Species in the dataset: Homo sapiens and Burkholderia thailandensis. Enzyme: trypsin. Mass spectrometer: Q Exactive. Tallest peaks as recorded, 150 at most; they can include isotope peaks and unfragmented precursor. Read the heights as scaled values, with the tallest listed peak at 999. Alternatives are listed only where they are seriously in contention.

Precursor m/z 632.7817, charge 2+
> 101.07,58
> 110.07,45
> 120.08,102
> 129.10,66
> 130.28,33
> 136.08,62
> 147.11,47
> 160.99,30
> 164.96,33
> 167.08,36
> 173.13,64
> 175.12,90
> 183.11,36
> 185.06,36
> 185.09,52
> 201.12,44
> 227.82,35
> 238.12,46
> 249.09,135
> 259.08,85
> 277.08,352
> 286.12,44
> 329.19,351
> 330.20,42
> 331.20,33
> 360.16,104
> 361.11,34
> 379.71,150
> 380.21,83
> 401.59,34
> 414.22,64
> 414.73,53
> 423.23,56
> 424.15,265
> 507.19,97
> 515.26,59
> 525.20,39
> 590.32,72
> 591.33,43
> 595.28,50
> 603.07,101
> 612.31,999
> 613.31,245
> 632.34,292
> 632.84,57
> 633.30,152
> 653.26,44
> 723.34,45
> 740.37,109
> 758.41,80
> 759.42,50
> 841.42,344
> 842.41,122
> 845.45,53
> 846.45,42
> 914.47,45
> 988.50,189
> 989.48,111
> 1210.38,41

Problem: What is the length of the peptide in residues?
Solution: Residue count: 11.

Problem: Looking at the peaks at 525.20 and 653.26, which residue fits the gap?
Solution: The gap comes to 128.06. The residue that fits is glutamine (Q), residue mass 128.06.

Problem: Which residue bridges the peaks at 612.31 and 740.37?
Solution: Observed difference: 128.06. Matching residue: glutamine (Q). Residue mass: 128.06.

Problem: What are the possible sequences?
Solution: M[Oxidation]EFTQPGEPGR
Posterior probability: 90%

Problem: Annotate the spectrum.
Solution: 101.07 (immonium Q), 120.08 (immonium F), 175.12 (y1), 249.09 (a2), 259.08 (b2-H2O), 277.08 (b2), 329.19 (y3), 330.20 (y3 isotope), 360.16 (b3-CH4SO), 424.15 (b3), 507.19 (b4-H2O), 515.26 (y5), 525.20 (b4), 595.28 (y6-NH3), 612.31 (y6), 613.31 (y6 isotope), 653.26 (b5), 723.34 (y7-NH3), 740.37 (y7), 841.42 (y8), 842.41 (y8 isotope)